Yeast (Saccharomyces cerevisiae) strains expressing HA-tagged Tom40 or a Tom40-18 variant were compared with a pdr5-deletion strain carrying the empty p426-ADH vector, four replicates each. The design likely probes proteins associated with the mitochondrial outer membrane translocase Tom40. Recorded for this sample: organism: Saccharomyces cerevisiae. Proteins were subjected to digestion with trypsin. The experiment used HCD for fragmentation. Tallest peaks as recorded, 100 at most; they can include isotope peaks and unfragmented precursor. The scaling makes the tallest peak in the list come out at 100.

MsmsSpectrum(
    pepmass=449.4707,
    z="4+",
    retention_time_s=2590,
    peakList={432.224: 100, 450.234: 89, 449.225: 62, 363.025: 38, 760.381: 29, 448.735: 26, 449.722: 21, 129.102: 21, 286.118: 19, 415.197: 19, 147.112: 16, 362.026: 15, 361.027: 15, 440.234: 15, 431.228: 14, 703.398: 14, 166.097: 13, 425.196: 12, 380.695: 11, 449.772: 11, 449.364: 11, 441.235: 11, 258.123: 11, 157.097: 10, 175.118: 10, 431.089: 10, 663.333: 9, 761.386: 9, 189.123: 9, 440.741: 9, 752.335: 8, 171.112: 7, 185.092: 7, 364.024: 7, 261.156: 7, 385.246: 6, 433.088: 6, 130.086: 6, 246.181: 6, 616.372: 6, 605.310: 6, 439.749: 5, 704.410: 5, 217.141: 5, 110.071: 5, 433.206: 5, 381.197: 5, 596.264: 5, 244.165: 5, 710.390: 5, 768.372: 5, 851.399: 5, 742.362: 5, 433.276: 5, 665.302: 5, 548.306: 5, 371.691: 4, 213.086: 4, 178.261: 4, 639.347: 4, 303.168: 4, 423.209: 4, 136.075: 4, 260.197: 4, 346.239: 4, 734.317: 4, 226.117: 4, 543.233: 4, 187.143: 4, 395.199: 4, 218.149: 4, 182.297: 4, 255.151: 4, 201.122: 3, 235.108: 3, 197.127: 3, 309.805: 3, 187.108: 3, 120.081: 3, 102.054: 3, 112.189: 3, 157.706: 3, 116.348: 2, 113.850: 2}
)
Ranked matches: {"SPSVAHNENVPDDSKAK": "firm"}
Modified residues: none
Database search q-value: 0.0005
Measured neutral mass: 1793.854 Da
Assigned peaks: 102.05 is E immonium | 110.07 is H immonium | 129.10 is y1-H2O | 130.09 is y1-NH3 | 147.11 is y1 | 157.10 is a2 | 185.09 is b2 | 201.12 is y2-NH3 | 217.14 is y4++ | 218.15 is y2 | 371.69 is y7-H2O++ | 380.70 is y7++ | 381.20 is y7++ isotope | 433.28 is y4 | 548.31 is y5 | 663.33 is y6 | 760.38 is y7 | 761.39 is y7 isotope